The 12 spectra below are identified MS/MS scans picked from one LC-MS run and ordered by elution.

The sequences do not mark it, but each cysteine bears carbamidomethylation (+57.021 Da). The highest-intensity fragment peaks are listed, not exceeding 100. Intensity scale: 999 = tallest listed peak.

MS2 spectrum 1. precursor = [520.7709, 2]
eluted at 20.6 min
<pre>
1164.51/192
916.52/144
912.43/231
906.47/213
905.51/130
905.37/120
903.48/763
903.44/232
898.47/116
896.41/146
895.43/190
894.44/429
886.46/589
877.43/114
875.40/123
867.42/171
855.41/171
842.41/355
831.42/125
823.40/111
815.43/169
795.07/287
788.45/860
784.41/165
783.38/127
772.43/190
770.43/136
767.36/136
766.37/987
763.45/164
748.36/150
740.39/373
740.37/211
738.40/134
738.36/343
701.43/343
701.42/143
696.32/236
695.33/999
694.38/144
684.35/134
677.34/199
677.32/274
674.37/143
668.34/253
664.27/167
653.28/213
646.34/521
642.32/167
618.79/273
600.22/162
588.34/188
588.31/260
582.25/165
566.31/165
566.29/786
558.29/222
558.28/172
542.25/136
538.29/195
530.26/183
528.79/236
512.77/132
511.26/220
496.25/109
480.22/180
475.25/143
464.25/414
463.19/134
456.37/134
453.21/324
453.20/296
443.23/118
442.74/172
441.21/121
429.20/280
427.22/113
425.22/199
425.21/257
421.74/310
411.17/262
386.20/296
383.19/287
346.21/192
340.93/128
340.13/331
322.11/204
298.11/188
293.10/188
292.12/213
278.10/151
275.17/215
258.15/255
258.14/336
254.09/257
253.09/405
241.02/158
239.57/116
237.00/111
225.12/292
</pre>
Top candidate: HDSLLEAQK [confident]
Modified residues: none | Monoisotopic mass: 1039.5298 Da | Error: -2.5 ppm
Peak identities: 695.33: b6, 766.37: b7, 788.45: y7, 566.29: b5, 903.48: y8, 886.46: y8-NH3, 894.44: b8, 253.09: b2, 340.13: b3, 453.21: b4, 677.32: b6-H2O, 275.17: y2, 322.11: b3-H2O, 346.21: y3, 588.34: y5, 748.36: b7-H2O, 475.25: y4, 701.42: y6, 770.43: y7-H2O

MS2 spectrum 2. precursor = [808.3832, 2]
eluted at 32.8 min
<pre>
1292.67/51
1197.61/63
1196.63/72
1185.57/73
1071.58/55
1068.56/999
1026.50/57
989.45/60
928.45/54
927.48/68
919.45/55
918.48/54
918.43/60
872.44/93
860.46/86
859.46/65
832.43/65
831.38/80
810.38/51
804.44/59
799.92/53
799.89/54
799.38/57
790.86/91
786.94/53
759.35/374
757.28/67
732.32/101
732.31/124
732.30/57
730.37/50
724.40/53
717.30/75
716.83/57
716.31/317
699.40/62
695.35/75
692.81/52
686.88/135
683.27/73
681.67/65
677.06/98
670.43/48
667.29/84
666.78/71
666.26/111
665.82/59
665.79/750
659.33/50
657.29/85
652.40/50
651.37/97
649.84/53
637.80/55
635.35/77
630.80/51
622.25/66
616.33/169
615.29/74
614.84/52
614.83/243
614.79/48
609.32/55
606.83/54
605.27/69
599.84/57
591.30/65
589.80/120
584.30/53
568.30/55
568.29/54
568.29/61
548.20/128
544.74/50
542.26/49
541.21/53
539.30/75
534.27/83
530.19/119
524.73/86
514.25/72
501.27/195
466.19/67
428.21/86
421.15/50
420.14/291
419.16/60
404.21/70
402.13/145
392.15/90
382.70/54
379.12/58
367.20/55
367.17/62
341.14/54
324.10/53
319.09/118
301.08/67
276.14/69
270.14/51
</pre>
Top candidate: [+42.0106]-M[+15.9949]ETQPVIEEPQEK [confident]
Modified residues: acetylation on the N-terminus and oxidation on M1 | Monoisotopic mass: 1614.7447 Da | Error: +4.4 ppm
Peak identities: 1068.56: y9, 759.35: y6, 420.14: b3, 501.27: y4, 402.13: b3-H2O, 548.20: b4, 589.80: y10-H2O^2, 530.19: b4-H2O, 319.09: b2, 872.44: y7, 392.15: a3, 428.21: y7-NH3^2, 1196.63: y10, 404.21: y3, 301.08: b2-H2O, 799.38: p-H2O^2, 568.29: internal PVIEE

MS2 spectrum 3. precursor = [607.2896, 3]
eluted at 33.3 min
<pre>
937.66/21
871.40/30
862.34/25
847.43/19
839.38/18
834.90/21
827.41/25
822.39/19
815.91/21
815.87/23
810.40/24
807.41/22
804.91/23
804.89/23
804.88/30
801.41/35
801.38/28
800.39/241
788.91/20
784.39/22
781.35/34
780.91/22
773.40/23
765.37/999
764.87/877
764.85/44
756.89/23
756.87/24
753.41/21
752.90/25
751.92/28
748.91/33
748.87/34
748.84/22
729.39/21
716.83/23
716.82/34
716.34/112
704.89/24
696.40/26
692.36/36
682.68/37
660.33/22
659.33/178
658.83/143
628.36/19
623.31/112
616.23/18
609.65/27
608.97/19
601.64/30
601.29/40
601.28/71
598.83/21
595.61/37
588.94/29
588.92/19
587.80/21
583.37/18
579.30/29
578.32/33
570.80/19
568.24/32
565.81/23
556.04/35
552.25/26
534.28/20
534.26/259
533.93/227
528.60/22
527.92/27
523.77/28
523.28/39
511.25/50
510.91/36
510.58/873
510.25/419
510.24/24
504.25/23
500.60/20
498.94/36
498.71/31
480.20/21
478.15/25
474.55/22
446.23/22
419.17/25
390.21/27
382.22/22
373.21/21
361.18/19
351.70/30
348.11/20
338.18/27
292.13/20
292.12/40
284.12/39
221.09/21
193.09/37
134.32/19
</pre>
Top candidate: GYAPDAAESAADRVEAAR [confident]
Modified residues: none | Monoisotopic mass: 1818.8497 Da | Error: -1.5 ppm
Peak identities: 765.37: y15^2 13C, 764.87: y15^2, 510.25: y15^3, 534.26: y16^3 13C, 800.39: y16^2, 533.93: y16^3, 659.33: y13^2 13C, 658.83: y13^2, 716.34: y14^2, 623.31: y12^2, 601.28: p-H2O^3, 523.28: y10^2, 446.23: y4, 221.09: b2, 292.13: b3

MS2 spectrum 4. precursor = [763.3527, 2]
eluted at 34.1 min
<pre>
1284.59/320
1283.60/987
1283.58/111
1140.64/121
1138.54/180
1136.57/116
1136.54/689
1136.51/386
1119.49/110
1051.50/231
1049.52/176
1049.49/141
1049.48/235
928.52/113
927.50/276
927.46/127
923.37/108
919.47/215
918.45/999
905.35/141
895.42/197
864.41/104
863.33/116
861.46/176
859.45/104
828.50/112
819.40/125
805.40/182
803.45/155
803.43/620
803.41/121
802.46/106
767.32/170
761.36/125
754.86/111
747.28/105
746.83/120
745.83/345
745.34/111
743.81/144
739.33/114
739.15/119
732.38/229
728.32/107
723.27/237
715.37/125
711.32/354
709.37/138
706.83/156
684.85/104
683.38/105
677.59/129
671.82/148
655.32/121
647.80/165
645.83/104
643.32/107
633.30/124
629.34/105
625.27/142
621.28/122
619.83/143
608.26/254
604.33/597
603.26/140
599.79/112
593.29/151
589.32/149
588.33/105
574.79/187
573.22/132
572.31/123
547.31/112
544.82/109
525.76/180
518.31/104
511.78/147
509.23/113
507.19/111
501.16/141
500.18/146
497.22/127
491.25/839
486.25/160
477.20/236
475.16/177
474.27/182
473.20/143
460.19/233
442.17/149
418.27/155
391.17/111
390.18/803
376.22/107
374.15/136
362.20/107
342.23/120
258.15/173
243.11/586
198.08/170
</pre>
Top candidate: NQFSMDAQIDTQK [confident]
Modified residues: none | Monoisotopic mass: 1524.6879 Da | Error: +2.0 ppm
Peak identities: 918.45: y8, 1283.60: y11, 491.25: y4, 390.18: b3, 1136.54: y10, 803.43: y7, 604.33: y5, 243.11: b2, 608.26: b5, 723.27: b6, 477.20: b4, 460.19: b4-NH3, 732.38: y6, 258.15: y2-NH3, 905.35: b8-NH3, 1049.49: y9, 715.37: y6-NH3, 633.30: y11-H2O^2, 1119.49: y10-NH3, 376.22: y3

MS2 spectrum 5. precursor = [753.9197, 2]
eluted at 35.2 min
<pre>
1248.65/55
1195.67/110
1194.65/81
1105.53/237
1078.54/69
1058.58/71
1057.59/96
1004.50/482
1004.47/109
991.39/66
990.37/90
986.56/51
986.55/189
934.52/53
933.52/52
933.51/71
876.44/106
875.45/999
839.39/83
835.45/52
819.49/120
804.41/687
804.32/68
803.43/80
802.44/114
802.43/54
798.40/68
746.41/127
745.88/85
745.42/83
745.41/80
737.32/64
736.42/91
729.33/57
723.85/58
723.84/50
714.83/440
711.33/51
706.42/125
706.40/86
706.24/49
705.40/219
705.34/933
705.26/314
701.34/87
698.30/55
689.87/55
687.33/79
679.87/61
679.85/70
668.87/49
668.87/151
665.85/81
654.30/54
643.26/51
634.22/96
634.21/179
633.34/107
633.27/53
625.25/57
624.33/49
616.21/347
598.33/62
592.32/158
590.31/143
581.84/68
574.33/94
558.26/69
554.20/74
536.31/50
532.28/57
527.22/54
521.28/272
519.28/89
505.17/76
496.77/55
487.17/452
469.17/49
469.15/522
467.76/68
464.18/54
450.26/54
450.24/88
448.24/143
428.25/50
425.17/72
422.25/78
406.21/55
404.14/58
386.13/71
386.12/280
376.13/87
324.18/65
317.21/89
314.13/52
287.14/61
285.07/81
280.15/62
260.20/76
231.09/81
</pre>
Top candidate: VAAAHAAILDEQGKL [confident]
Modified residues: none | Monoisotopic mass: 1505.8202 Da | Error: +3.1 ppm
Peak identities: 521.28: b6, 705.40: b8, 986.55: y9, 592.32: b7, 668.87: y13^2, 633.34: y12^2, 1057.59: y10, 574.33: y5, 317.21: y3, 450.24: b5, 1194.65: y11, 745.41: p-NH3^2, 422.25: a5, 260.20: y2, 679.85: b14-NH3^2, 1248.65: y12-NH3, 802.43: y7, 934.52: b10 13C, 933.52: b10, 428.25: y4-NH3, 624.33: b13^2

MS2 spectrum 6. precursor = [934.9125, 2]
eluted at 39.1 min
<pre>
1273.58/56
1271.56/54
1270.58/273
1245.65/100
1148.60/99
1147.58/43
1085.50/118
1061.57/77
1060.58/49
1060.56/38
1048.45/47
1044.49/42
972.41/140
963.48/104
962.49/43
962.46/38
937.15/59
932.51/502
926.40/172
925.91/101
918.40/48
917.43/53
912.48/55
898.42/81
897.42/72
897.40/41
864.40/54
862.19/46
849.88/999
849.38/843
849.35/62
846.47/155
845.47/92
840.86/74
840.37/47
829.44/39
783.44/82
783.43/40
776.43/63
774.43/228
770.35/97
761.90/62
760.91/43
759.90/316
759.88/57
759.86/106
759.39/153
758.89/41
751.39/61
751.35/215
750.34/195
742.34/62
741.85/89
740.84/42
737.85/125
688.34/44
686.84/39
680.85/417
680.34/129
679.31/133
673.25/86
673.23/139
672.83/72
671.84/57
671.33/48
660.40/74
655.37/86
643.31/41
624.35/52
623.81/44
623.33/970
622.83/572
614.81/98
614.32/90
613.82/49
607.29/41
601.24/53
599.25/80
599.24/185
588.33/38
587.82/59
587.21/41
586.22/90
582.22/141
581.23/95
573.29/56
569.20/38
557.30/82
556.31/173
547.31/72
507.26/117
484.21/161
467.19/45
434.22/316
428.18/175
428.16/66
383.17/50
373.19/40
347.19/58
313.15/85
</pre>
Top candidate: GNPNTDPEFFAGDCTVK [confident]
Modified residues: only the fixed ones | Monoisotopic mass: 1867.8047 Da | Error: +3.1 ppm
Peak identities: 849.88: y15^2 13C, 849.38: y15^2, 1270.58: y11, 750.34: y7, 599.24: b6, 428.18: internal PNTD, 926.40: p-NH3^2, 484.21: b5, 582.22: b6-NH3, 972.41: b9, 679.31: y6, 507.26: y4, 925.91: p-H2O^2, 581.23: b6-H2O, 313.15: internal PNT, 898.42: y8 13C, 840.86: y15-NH3^2, 897.42: y8, 383.17: b4, 840.37: y15-H2O^2, 467.19: b5-NH3, 1044.49: y9, 897.40: y16-H2O^2

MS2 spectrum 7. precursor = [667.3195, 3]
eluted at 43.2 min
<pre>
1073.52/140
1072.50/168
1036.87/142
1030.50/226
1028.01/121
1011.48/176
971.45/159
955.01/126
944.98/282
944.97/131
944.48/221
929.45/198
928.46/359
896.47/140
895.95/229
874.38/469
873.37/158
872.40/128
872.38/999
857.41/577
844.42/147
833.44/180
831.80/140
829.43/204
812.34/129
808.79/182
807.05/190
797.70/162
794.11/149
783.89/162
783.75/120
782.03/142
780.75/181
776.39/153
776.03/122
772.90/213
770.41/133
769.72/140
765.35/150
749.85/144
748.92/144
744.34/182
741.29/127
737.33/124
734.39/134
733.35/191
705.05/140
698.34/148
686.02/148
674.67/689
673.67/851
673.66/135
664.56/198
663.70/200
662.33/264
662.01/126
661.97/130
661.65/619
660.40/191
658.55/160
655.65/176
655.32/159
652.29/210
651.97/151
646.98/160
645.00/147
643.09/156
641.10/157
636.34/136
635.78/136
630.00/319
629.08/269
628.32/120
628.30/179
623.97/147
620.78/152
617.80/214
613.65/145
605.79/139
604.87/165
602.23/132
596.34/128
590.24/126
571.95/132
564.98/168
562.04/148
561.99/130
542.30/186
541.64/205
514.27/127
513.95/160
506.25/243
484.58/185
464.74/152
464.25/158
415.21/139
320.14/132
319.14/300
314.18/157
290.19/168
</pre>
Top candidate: GYLHTGDLATVDENGYFK [probable]
Modified residues: none | Monoisotopic mass: 1998.9323 Da | Error: +2.2 ppm
Peak identities: 872.38: y7, 661.65: p-NH3^3, 857.41: b8, 928.46: b9, 506.25: b10-H2O^2, 829.43: a8, 744.34: b7, 628.30: y5, 1011.48: b10-H2O, 1072.50: y9, 971.45: y8, 765.35: y14^2, 514.27: y4

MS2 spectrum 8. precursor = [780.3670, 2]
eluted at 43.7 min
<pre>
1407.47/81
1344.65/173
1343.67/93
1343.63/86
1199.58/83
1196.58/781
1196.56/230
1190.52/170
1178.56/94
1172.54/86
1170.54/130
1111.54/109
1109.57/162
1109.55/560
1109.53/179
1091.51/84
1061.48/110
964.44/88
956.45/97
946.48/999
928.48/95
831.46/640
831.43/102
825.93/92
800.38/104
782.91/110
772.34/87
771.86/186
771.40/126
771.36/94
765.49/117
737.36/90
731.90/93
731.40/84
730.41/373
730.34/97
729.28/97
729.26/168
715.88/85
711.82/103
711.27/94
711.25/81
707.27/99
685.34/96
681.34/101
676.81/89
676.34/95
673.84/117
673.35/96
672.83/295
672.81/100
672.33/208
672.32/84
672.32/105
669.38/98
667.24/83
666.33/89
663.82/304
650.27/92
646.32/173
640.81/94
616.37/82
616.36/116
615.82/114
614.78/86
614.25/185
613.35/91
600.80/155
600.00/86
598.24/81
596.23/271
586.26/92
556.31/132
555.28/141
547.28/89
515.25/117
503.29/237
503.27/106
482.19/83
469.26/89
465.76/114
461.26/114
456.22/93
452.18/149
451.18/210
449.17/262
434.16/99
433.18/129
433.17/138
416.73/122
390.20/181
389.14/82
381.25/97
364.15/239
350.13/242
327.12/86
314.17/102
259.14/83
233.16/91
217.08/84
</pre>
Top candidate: TDFSYDTNLLNEK [confident]
Modified residues: none | Monoisotopic mass: 1558.7151 Da | Error: +2.8 ppm
Peak identities: 946.48: y8, 1196.58: y10, 831.46: y7, 1109.55: y9, 730.41: y6, 663.82: y11-NH3^2, 596.23: b5-H2O, 364.15: b3, 503.29: y4, 451.18: b4, 771.86: p-NH3^2, 614.25: b5, 390.20: y3, 555.28: y9^2, 1170.54: b10, 433.18: b4-H2O, 729.28: b6, 928.48: y8-H2O, 711.27: b6-H2O, 771.36: p-H2O^2, 1178.56: y10-H2O, 1343.63: y11, 217.08: b2, 672.32: y11^2, 616.37: y5

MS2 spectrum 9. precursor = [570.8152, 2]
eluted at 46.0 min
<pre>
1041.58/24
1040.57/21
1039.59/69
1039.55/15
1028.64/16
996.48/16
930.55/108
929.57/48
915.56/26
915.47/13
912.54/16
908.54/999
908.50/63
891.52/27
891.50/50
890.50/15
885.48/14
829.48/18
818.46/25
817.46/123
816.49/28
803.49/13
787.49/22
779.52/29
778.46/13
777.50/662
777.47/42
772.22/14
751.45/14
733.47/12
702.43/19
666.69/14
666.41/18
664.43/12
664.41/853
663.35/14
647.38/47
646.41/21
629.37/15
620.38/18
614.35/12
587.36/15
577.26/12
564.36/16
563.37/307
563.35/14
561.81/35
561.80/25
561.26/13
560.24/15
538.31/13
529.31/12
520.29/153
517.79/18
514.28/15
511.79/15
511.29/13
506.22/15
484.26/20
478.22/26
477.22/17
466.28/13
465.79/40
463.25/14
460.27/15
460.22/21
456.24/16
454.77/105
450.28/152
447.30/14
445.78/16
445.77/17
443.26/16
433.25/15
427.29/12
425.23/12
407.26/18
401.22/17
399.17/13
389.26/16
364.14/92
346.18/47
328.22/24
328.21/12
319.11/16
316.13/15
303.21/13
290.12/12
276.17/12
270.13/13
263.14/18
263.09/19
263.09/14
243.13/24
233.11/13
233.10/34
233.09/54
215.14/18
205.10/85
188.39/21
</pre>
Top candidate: TMMLTLFKR [confident]
Modified residues: none | Monoisotopic mass: 1139.6195 Da | Error: -3.2 ppm
Peak identities: 908.54: y7, 664.41: y5, 777.50: y6, 563.37: y4, 520.29: y8^2, 450.28: y3, 454.77: y7^2, 364.14: b3, 1039.59: y8, 233.09: b2, 346.18: internal MLT, 647.38: y5-NH3, 561.81: p-H2O^2, 891.52: y7-NH3, 646.41: y5-H2O, 445.77: y7-H2O^2, 477.22: b4, 389.26: y6^2, 433.25: y3-NH3, 511.79: y8-NH3^2, 263.09: internal MM, 511.29: y8-H2O^2, 303.21: y2, 276.17: internal FK

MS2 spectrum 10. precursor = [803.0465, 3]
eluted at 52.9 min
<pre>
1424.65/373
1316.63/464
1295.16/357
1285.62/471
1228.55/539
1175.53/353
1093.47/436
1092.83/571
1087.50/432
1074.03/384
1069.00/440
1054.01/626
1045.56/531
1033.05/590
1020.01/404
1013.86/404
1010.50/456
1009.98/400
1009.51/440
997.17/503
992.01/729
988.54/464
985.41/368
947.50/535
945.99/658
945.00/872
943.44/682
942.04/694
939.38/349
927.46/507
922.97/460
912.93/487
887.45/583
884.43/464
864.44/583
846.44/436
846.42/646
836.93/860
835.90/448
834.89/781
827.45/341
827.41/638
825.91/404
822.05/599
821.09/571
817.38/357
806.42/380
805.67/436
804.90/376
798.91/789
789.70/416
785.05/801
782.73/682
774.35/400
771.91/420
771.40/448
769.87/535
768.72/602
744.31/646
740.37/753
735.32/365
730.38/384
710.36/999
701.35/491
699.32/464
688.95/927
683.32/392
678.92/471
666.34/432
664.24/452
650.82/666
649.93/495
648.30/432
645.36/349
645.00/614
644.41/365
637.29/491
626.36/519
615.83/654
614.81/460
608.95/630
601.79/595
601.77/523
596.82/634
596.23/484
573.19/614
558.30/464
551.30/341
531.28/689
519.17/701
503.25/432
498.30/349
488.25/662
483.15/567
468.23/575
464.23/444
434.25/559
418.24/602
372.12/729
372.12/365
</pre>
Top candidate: EMEESLFNLSKDPDLQNLER [probable]
Modified residues: none | Monoisotopic mass: 2406.1373 Da | Error: -8.1 ppm
Peak identities: 945.00: y16^2, 372.12: b3-H2O, 519.17: b4, 531.28: y4, 887.45: y7, 771.40: y13^2, 1009.51: y17^2, 1093.47: b9, 1074.03: y18^2

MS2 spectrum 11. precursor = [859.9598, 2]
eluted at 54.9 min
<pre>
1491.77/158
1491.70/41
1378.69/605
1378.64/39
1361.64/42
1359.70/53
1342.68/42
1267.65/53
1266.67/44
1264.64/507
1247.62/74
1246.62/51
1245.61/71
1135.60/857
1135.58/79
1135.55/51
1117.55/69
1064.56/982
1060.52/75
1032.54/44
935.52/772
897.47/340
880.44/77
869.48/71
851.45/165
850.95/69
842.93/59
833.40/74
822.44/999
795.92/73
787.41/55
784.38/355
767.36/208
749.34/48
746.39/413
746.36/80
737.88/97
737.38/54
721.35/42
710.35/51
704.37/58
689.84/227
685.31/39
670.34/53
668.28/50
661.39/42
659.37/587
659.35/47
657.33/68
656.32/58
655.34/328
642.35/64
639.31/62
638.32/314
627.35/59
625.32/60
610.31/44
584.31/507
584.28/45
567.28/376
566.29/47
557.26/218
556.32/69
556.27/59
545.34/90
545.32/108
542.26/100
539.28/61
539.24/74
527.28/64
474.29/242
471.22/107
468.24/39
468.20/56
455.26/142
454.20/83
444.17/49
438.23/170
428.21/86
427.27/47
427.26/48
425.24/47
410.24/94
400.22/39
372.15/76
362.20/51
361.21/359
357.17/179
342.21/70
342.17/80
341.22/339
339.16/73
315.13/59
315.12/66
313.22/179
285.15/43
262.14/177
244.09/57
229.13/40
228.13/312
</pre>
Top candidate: GAVINEAELYNALVDK [confident]
Modified residues: none | Monoisotopic mass: 1717.8887 Da | Error: +9.5 ppm
Peak identities: 822.44: y7, 1064.56: y9, 1135.60: y10, 935.52: y8, 1378.69: y12, 659.37: y6, 584.31: b6, 1264.64: y11, 746.39: y13^2, 567.28: b6-NH3, 361.21: y3, 784.38: b8, 897.47: b9, 341.22: b4, 655.34: b7, 638.32: b7-NH3, 228.13: b3, 474.29: y4, 689.84: y12^2, 767.36: b8-NH3, 313.22: a4, 357.17: internal INE, 262.14: y2, 438.23: b5-NH3, 851.45: p-NH3^2, 1491.77: y13, 455.26: b5, 545.32: y5, 737.88: y13-NH3^2, 428.21: internal INEA, 880.44: b9-NH3, 1060.52: b10, 1247.62: y11-NH3, 339.16: internal INE-H2O, 795.92: y14^2, 869.48: a9, 1245.61: b12, 850.95: p-H2O^2, 642.35: y6-NH3, 787.41: y14-NH3^2, 737.38: y13-H2O^2, 1246.62: y11-H2O, 444.17: internal NEAE, 427.26: a5, 566.29: b6-H2O, 1032.54: a10, 1361.64: y12-NH3

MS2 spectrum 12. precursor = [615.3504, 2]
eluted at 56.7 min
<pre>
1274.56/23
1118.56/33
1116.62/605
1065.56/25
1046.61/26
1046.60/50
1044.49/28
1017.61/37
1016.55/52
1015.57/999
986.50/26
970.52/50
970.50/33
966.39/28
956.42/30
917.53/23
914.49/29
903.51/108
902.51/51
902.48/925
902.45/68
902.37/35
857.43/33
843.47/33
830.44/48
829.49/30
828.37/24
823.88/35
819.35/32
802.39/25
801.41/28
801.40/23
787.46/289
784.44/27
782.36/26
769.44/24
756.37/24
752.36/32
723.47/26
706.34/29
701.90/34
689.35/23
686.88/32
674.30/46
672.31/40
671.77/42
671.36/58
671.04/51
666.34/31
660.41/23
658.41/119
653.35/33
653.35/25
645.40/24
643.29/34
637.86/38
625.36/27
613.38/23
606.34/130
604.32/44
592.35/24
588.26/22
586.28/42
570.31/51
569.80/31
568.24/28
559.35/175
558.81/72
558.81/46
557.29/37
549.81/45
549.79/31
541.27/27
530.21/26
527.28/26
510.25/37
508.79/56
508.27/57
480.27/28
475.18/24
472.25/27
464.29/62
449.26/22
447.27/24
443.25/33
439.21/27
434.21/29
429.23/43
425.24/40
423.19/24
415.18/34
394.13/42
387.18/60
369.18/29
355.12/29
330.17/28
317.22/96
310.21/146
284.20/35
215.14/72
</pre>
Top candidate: ITIDEVIEGIK [confident]
Modified residues: none | Monoisotopic mass: 1228.6915 Da | Error: -4.2 ppm
Peak identities: 1015.57: y9, 902.48: y8, 1116.62: y10, 787.46: y7, 559.35: y5, 310.21: b3-H2O, 606.34: p-H2O^2, 658.41: y6, 317.22: y3, 558.81: y10^2, 215.14: b2, 671.36: b6, 549.81: y10-H2O^2, 429.23: y4-NH3, 425.24: b4-H2O, 970.50: b9, 443.25: b4, 653.35: b6-H2O, 330.17: internal TID, 784.44: b7, 769.44: y7-H2O

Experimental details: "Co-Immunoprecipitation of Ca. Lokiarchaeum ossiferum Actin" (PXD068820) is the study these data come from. Source species: Candidatus Lokiarchaeum ossiferum. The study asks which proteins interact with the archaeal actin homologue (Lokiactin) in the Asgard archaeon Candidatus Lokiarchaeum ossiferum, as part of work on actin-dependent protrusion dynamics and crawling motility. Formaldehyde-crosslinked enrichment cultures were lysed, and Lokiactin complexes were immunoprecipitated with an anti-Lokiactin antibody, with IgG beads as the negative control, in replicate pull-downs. Experimental condition: material: formaldehyde-crosslinked cell lysate; treatment: IgG beads (control); extract: immunoprecipitation, on-bead digest. Proteins were proteolysed with trypsin. MS/MS acquired on timsTOF HT.